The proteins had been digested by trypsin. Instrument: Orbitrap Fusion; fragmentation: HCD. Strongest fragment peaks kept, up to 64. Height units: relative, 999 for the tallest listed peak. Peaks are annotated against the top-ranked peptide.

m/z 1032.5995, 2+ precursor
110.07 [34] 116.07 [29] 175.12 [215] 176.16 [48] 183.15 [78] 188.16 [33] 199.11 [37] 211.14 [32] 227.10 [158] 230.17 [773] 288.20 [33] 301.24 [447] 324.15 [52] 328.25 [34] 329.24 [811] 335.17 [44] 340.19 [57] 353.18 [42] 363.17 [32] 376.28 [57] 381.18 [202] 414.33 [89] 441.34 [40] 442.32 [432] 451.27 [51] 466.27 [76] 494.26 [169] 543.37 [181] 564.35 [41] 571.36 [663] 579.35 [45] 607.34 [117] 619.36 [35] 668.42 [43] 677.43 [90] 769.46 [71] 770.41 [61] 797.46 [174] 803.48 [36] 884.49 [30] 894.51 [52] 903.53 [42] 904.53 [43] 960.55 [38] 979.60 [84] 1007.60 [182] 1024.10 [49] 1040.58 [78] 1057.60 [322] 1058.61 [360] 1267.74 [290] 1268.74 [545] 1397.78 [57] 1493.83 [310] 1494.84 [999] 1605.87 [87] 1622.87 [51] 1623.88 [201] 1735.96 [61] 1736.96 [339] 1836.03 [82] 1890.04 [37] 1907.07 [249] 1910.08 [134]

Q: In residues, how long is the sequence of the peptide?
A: The peptide has 16 residues.

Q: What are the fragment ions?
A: 175.12 (y1); 183.15 (int PI-28); 199.11 (int EP-28); 211.14 (int PI); 227.10 (int EP); 230.17 (tag ion); 288.20 (y2); 301.24 (a1); 324.15 (int PEP); 329.24 (b1); 340.19 (int IEP); 381.18 (int PGPE); 414.33 (a2); 442.32 (b2); 451.27 (y3); 494.26 (int PGPEI); 543.37 (a3); 564.35 (y4); 571.36 (b3); 607.34 (int PGPEII); 668.42 (b4); 677.43 (y5); 769.46 (a5); 797.46 (b5); 894.51 (b6); 903.53 (y7); 904.53 (y7 iso1); 960.55 (y8); 979.60 (a7); 1007.60 (b7); 1040.58 (y9-17); 1057.60 (y9); 1058.61 (y9 iso1); 1267.74 (y11); 1493.83 (y13); 1622.87 (y14); 1735.96 (y15)

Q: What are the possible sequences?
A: [+229.1629]-VIEPEPIPGPEIIYLR
Probability: 99%